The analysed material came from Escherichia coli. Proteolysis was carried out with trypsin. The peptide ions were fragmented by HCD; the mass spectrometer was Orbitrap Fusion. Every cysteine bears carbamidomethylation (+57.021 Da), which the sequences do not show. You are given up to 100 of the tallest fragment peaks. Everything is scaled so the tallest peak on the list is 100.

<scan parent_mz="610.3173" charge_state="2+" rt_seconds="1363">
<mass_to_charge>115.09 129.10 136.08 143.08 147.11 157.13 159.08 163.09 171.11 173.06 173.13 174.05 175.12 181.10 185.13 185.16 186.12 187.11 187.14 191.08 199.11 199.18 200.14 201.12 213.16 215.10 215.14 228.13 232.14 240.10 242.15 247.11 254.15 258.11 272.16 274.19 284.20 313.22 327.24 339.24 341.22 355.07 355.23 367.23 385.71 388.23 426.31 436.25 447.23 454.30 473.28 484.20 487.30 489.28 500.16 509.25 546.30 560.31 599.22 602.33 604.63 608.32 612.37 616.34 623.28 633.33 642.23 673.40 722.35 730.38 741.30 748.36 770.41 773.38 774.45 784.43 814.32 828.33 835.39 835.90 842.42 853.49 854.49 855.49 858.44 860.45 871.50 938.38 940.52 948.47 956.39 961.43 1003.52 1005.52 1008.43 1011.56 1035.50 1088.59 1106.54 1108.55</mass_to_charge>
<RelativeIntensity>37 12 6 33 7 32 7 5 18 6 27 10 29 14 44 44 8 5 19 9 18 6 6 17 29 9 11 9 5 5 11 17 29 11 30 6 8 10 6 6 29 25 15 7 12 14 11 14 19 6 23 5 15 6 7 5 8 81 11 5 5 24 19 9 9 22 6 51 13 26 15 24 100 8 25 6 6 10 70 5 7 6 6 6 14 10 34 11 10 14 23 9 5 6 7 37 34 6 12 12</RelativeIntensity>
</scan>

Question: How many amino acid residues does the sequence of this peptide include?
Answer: It contains 12 residues.

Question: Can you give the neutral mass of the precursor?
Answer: 1218.620 Da, calculated as (m/z − 1.00728) × 2.

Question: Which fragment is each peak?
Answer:
175.12,y1 +R
447.23,y4 +SNA
546.30,y5 +V
633.33,y6 +S
748.36,y7 +D
835.39,y8 +S
948.47,y9 +L
1035.50,y10 +S
1106.54,y11 +A
185.13,b2 +IA
272.16,b3 +S
509.25,y10-18^2+
254.15,b3-18
367.23,b4-18
842.42,b9-18
157.13,a2

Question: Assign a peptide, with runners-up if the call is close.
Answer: {"IASLSDSVSNAR": 0.99}
Likely co-fragmented peptide: AADSCHVSQPTLSGQIR [z=3] - b2 143.08, b3 258.11, y4 473.28, y5 560.31, b6 642.23, y6 673.40, b7 741.30, y7 774.45, b8 828.33, y8 871.50, b9 956.39